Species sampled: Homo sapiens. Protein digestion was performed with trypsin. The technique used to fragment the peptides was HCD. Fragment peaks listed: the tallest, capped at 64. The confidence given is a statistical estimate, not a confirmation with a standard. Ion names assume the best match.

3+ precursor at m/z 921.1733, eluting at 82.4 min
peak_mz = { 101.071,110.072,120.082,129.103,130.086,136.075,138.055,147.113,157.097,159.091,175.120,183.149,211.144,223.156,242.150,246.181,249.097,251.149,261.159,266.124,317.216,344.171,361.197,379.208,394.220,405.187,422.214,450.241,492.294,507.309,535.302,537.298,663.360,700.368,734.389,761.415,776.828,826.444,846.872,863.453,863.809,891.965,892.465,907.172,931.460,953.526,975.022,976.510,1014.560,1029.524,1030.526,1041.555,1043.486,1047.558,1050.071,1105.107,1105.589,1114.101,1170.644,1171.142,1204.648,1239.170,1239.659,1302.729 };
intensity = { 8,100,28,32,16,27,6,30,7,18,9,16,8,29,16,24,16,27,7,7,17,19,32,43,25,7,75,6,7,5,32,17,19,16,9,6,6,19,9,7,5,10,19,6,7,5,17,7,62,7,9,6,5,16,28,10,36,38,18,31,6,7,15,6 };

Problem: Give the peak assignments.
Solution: 147.11 = y1 | 246.18 = y2 | 317.22 = y3 | 537.30 = y5 | 700.37 = y6 | 1047.56 = y9 | 1302.73 = y11 | 1014.56 = y17++ | 1050.07 = y18++ | 1114.10 = y19++ | 1170.64 = y20++ | 1239.17 = y21++ | 157.10 = b1 | 422.21 = b3 | 535.30 = b4 | 663.36 = b5 | 734.39 = b6 | 975.02 = b16++ | 130.09 = y1-NH3 | 1030.53 = y9-NH3 | 1041.56 = y18-NH3++ | 1105.11 = y19-H2O++ | 1105.59 = y19-NH3++ | 405.19 = b3-NH3 | 129.10 = a1 | 394.22 = a3 | 183.15 = internal PL-CO | 211.14 = internal PL | 223.16 = internal HI-CO | 242.15 = internal IQ | 251.15 = internal HI | 266.12 = internal QH | 379.21 = internal QHI | 101.07 = imm(Q) | 110.07 = imm(H) | 136.08 = imm(Y) | 159.09 = imm(W) | 1171.14 = y20++ isotope

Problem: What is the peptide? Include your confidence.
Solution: [+43.0058]-LQHIQAPLSWELVRPHIYGYAVK
Certainty: 0.99
Lower-ranked matches: none found

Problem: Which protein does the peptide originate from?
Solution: Thiol S-methyltransferase TMT1A (TMT1A, Q9H8H3), residues 222 to 244.